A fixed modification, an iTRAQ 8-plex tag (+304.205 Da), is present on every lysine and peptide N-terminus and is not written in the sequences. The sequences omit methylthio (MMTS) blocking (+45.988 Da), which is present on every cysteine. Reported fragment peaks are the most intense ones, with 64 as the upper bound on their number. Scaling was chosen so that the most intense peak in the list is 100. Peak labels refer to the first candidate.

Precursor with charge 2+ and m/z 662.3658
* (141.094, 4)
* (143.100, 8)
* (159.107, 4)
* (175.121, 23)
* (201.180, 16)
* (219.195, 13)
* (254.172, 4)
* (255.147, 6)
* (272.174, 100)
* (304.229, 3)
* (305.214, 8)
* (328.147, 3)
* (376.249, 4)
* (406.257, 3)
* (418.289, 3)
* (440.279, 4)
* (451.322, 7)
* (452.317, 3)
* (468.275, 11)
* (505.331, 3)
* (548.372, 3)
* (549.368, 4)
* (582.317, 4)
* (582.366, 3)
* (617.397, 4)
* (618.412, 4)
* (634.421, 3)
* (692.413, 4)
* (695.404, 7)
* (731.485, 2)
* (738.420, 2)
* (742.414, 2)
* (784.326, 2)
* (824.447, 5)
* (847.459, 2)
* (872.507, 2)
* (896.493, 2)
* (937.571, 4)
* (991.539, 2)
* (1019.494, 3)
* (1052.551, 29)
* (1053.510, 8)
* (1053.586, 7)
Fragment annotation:
y1 +R	175.121
y2 +P	272.174
y6	742.414
b1 +Y	468.275
b2 +N	582.317
b3 +I	695.404
b4 +E	824.447
b6 +LD	1052.551
y2-NH3	255.147
a1	440.279
whole tag	305.214
Possible sequences: {"YNIELDPR": 0.99}
Mods: only the fixed ones | Share of listed intensity explained: 60% | Backbone bonds with an ion: 6 of 7 | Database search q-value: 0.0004 | Neutral mass: 1322.717 Da | Residues whose order the peaks leave open: L5-D6

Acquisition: Taxonomy: Homo sapiens. The sample: strain: Calu-3; material: cells. Digestion enzyme: trypsin. What were the spectra measured on? TripleTOF 5600.